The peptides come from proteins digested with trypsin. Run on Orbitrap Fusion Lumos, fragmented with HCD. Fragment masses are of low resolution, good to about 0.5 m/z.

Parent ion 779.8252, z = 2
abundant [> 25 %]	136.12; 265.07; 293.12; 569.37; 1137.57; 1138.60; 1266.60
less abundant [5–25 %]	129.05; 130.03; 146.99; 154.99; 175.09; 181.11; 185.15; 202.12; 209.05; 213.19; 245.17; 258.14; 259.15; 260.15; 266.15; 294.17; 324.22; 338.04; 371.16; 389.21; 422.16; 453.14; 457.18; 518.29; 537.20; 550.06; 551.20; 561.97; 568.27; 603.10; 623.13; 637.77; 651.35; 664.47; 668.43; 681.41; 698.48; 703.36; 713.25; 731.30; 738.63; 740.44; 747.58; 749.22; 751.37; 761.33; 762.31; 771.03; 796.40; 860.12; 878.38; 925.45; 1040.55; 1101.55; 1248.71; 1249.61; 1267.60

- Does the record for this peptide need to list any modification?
  No modification to report.

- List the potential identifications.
  YEEPDEDYEEIK (0.99)

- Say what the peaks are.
  y1-H2O (129.05), y1 (146.99), y2 (260.15), a2 (265.07), b2 (293.12), y3-H2O (371.16), y3 (389.21), b3 (422.16), y4 (518.29), y9++ (569.37), y5 (681.41), y11++ (698.48), precursor-H2O++ (771.03), y6 (796.40), b7 (878.38), y7 (925.45), y8 (1040.55), y9 (1137.57), y9 iso1 (1138.60), y10 (1266.60), y10 iso1 (1267.60)

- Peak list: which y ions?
  y1, y2, y3, y4, y5, y6, y7, y8, y9, y10 and y11.

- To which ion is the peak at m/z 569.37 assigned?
  m/z 569.37 corresponds to y9++, i.e. the last 9 residues (PDEDYEEIK), charge 2+.